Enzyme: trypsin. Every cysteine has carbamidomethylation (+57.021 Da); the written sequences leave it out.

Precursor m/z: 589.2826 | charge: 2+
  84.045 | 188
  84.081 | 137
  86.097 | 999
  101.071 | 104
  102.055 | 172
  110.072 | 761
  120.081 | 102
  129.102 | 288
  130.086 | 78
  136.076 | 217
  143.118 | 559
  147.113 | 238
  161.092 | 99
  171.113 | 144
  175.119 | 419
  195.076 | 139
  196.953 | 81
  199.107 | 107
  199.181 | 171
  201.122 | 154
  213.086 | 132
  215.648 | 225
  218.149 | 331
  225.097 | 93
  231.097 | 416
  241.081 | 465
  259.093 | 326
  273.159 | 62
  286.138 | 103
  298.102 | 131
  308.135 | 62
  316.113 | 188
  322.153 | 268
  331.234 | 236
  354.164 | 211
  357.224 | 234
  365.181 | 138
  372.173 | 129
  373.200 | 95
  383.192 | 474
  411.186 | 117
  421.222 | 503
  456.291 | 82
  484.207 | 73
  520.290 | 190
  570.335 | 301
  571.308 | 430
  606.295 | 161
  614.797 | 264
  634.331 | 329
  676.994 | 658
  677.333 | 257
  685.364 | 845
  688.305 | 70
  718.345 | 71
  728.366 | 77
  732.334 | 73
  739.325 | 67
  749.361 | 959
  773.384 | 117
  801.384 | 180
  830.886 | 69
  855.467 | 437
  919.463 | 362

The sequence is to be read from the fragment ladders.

The neutral mass is 1176.551 Da for the 2+ precursor at m/z 589.2826.

Reading from the C-terminal end, the y series starts at water plus a proton (19.018):
y1 175.119: +156.101 = R
y2 322.153: +147.034 = M(+15.99)
y3 421.222: +99.069 = V
y4 520.290: +99.068 = V
y5 634.331: +114.041 = N
y6 749.361: +115.030 = D
y8 919.463: +170.102 = possibly A + V, or G + L/I (order not shown)
Whole peptide (MH+) minus the last y ion: 258.09 = a gap consistent with E + E

b-ion series, N-terminus onward, starting at 1.007 (a proton):
b2 259.093: +258.086 = a gap consistent with E + E
b3 316.113: +57.020 = G

Across the two ladders, b 316.113 to the complement of y 749.361: 113.09 = L/I

What the steps support is <258.086>GLDNVVM(+15.99)R; they leave the rest open. I and L are not distinguished.

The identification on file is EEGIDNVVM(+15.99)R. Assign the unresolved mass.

258.086 = EE (calculated 258.085)
The whole peptide comes to 1176.544 Da, against 1176.551 measured.

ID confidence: firm
Interpreted peaks: 84.045 is E-H2O immonium | 86.097 is L/I immonium | 102.055 is a1 | 175.119 is y1 | 231.097 is a2 | 241.081 is b2-H2O | 259.093 is b2 | 286.138 is internal-GID | 298.102 is b3-H2O | 316.113 is b3 | 322.153 is y2 | 357.224 is y3-CH4SO | 411.186 is b4-H2O | 421.222 is y3 | 456.291 is y4-CH4SO | 520.290 is y4 | 570.335 is y5-CH4SO | 634.331 is y5 | 685.364 is y6-CH4SO | 732.334 is y6-NH3 | 739.325 is b7-H2O | 749.361 is y6 | 855.467 is y8-CH4SO | 919.463 is y8